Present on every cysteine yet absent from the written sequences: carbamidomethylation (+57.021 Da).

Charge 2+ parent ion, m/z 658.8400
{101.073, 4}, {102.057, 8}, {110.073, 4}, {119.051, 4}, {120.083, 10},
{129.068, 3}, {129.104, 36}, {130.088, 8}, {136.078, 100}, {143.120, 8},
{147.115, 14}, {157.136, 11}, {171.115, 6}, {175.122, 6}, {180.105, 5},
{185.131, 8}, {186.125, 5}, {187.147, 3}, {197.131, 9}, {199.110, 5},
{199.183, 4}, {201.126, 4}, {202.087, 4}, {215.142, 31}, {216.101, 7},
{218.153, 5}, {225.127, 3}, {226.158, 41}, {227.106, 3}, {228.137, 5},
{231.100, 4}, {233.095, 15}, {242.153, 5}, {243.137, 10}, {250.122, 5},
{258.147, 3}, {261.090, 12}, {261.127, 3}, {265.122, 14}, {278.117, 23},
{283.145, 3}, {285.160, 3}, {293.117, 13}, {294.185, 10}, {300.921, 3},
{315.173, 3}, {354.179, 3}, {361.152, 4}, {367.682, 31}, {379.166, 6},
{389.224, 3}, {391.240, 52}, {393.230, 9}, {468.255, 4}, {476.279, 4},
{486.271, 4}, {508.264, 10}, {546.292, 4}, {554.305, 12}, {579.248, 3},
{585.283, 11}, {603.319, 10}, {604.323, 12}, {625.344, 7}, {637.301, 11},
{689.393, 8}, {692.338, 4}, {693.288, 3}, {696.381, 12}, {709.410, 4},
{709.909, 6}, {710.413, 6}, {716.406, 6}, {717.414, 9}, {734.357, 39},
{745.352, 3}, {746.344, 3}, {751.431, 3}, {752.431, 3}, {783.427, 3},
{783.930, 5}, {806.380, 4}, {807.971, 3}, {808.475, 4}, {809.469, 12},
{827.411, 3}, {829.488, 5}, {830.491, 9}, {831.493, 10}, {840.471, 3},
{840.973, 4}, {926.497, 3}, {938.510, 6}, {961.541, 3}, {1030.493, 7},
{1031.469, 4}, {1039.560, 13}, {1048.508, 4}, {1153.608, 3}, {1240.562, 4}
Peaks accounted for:
294.185 y2 +KF
391.240 y3 +P
554.305 y4 +Y
625.344 y5 +A
696.381 y6 +A
809.469 y7 +L
938.510 y8 +E
1039.560 y9 +T
1153.608 y10 +N
278.117 b2 +YN
379.166 b3 +T
692.338 b6 +ELA
261.090 b2-17
361.152 b3-18
746.344 b7-17
250.122 a2
389.224 internal YPK
102.057 imm E
120.083 imm F
136.078 imm Y
Ranked matches:
1. YNTELAAYPKF (99%)
Molecular formula: C63H89N13O18 | Error: +15.6 ppm | Matched intensity: 33% | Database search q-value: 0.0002 | Measured neutral mass: 1315.665 Da

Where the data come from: Sample details: material: bacterial cells; medium: meat simulation medium; time: exponential growth phase. The protein sample was treated with trypsin for digestion. Peptides were fragmented with HCD and the spectra were recorded on Q Exactive HF-X.